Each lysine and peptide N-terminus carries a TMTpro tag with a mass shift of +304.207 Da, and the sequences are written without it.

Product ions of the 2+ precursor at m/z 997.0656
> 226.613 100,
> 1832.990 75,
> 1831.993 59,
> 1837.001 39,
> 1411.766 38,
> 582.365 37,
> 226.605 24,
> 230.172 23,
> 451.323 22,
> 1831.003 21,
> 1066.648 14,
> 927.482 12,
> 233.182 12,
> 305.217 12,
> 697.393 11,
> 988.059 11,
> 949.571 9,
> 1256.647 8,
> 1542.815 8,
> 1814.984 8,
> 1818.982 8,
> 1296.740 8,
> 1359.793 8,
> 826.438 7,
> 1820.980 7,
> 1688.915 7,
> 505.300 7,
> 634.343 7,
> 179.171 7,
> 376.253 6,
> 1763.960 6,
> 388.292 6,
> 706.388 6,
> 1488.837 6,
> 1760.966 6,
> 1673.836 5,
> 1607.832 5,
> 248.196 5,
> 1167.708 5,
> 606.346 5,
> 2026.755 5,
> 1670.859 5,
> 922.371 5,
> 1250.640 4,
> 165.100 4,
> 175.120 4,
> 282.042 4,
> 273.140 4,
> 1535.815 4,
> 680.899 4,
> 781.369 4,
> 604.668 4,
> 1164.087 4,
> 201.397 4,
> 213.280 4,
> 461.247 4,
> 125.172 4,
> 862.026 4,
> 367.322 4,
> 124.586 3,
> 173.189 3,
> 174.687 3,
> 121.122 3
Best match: AEEKTEDMK
How sure: 99%
Competing matches: -
Mods: only the fixed ones | Molecular formula: C67[13C]21H148N14[15N]6O28S | Monoisotopic mass: 1992.1019 Da | Intensity explained: 30% | Cleavages seen: 8 of 8 | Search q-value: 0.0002 | Protein: Syntaxin-binding protein 6 (Stxbp6, Q8R3T5) | Protein's organism: Mus musculus | Precursor neutral mass: 1992.117 Da
Annotated peaks: 305.217 (tag ion), 376.253 (b1), 451.323 (y1), 505.300 (b2), 582.365 (y2), 606.346 (a3), 634.343 (b3), 697.393 (y3), 706.388 (b7++), 826.438 (y4), 927.482 (y5), 988.059 (prec-H2O++), 1066.648 (b4), 1296.740 (b6), 1359.793 (y6), 1411.766 (b7), 1488.837 (y7), 1542.815 (b8)

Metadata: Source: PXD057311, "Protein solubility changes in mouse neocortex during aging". The sample was prepared from Mus musculus. Neocortex tissue fractions run on short gels, in-gel trypsin digestion, TMT 18-plex labelling, pooling, basic pH reverse phase fractionation, nano C18 LC-MS/MS (90 min gradient) in data-dependent HCD mode on an Orbitrap. The sample: run type: fraction series; material: neocortex; fraction: basic pH fraction 54. The proteins underwent trypsin digestion. Instrument: Orbitrap Exploris 480 (fragmentation by HCD).